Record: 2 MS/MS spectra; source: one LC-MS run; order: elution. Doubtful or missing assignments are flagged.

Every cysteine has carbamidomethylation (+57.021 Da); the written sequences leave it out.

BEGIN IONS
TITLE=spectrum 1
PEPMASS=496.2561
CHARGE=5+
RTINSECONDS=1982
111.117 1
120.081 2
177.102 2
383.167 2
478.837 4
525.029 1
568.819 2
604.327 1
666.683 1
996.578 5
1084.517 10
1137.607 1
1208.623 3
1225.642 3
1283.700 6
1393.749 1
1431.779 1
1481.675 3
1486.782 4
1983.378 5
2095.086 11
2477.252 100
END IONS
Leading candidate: (pyro)-QRDPVGRYEPAGGDANRLRRPGG - toss-up
Ions assigned: [(383.167, "b3"), (604.327, "y12-H2O^2"), (666.683, "y19^3"), (996.578, "y9"), (1084.517, "b9"), (1208.623, "y12-NH3"), (1225.642, "y12"), (1393.749, "y14"), (1481.675, "b14"), (2095.086, "y20"), (2477.252, "prec")]

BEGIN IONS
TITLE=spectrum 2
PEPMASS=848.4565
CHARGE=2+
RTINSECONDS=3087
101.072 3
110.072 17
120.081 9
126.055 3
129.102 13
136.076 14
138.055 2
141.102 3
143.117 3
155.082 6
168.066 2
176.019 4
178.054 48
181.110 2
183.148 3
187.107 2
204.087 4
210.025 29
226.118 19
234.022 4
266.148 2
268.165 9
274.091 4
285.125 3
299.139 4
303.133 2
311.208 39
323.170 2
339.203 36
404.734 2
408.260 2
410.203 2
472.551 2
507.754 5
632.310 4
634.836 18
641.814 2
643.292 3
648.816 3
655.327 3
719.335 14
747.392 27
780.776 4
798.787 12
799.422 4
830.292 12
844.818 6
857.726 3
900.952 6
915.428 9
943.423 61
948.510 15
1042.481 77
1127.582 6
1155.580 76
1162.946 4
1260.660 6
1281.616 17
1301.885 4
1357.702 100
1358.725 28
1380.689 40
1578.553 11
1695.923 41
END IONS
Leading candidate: APGLPPAGSPPDSHVLLA - very likely
Calculated monoisotopic mass: 1694.8992 Da
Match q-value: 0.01
Species: Homo sapiens
Ions assigned: [(110.072, "H immonium"), (141.102, "a2"), (226.118, "b3"), (266.148, "int(PPA)"), (268.165, "int(PGL)"), (311.208, "a4"), (323.170, "int(PPAG)"), (339.203, "b4"), (410.203, "int(PPAGS)"), (632.310, "b14-H2O^2"), (747.392, "b16^2"), (948.510, "y9"), (1260.660, "y13"), (1281.616, "b14"), (1357.702, "y14"), (1380.689, "b15")]

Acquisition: The sample was sourced from Homo sapiens. Recorded for this sample: material: blood plasma; extract: acetonitrile precipitation and HLB solid-phase extraction (peptides). Protease digestion: not performed. Which instrument? Q Exactive.